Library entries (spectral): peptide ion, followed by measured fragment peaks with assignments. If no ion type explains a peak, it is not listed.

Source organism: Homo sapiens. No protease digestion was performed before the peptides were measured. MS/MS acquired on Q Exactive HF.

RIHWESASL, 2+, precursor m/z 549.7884
* 84.045/0.036 immonium E-H2O
* 86.097/0.303 immonium L/I
* 102.056/0.038 immonium E
* 110.072/0.026 immonium H
* 131.082/0.031 int(SA-CO)
* 132.102/0.253 y1
* 159.077/0.138 int(SA)
* 159.092/0.177 immonium W
* 201.123/0.097 y2-H2O
* 219.134/0.387 y2
* 246.109/0.036 int(SAS)
* 270.192/0.036 b2
* 297.169/0.088 b4 2+
* 316.130/0.043 int(WE)
* 389.241/0.030 b3-H2O
* 407.252/0.540 b3
* 475.236/0.116 b8-H2O 2+
* 565.340/0.038 a4
* 593.330/0.181 b4
* 694.380/0.109 a5
* 722.377/1.000 b5
* 781.411/0.068 a6
* 791.393/0.806 b6-H2O
* 809.404/0.760 b6
* 852.447/0.411 a7
* 862.436/0.395 b7-H2O
* 880.439/0.506 b7
* 939.478/0.058 a8
* 949.469/0.085 b8-H2O
* 967.479/0.185 b8
Confidence in the match: confident, 99%

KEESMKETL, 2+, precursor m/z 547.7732
* 84.045/0.089 immonium E-H2O
* 84.081/0.692 immonium K-NH3
* 86.097/0.158 immonium L/I
* 101.108/0.044 a1
* 104.053/0.024 immonium M
* 132.102/0.102 y1
* 233.150/0.266 y2
* 240.134/0.109 b2-H2O
* 241.119/0.042 b2-NH3
* 369.177/0.038 b3-H2O
* 431.702/0.041 b7 2+
* 457.194/0.039 b4-NH3
* 482.225/0.122 b8 2+
* 490.286/0.034 y4
* 539.265/0.019 parent-NH3 2+
* 587.250/0.064 b5-H2O
* 605.260/0.151 b5
* 733.356/0.068 b6
* 837.403/0.052 y7
* 1094.547/1.000 parent
Confidence in the match: confident, 99%

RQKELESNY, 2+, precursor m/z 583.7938
* 86.097/0.310 immonium L/I
* 102.056/0.137 immonium E
* 136.076/0.507 immonium Y
* 182.082/0.182 y1
* 279.098/0.175 y2-NH3
* 285.167/0.068 b2
* 296.125/0.166 y2
* 366.128/0.059 y3-NH3
* 383.156/0.070 y3
* 392.720/0.067 b6 2+
* 413.264/0.047 b3
* 436.237/0.073 b7 2+
* 484.252/0.084 b8-H2O 2+
* 493.256/0.248 b8 2+
* 542.307/0.170 b4
* 575.285/0.024 parent-NH3 2+
* 627.397/0.055 a5
* 655.391/0.095 b5
* 756.442/0.067 a6
* 784.432/0.641 b6
* 843.466/0.060 a7
* 853.458/0.191 b7-H2O
* 871.460/0.166 b7
* 968.478/0.180 b8-NH3
* 985.509/0.087 b8
* 1166.578/1.000 parent
Confidence in the match: confident, 99%

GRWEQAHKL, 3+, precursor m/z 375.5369
* 84.045/1.000 immonium E-H2O
* 84.081/0.325 immonium K-NH3
* 86.097/0.839 immonium L/I
* 101.071/0.276 immonium Q
* 102.055/0.337 immonium E
* 110.072/0.703 immonium H
* 132.102/0.088 y1
* 159.092/0.390 immonium W
* 197.104/0.482 b2-NH3
* 199.132/0.111 y3 2+
* 214.130/0.752 b2
* 243.170/0.091 y2-NH3
* 260.197/0.520 y2
* 337.162/0.120 int(QAH)
* 372.215/0.126 a3
* 397.256/0.423 y3
* 400.210/0.306 b3
* 468.294/0.092 y4
* 497.251/0.117 b8 2+
* 501.254/0.259 a4
* 529.250/0.714 b4
* 579.324/0.135 y5-NH3
* 657.308/0.205 b5
Confidence in the match: confident, 99%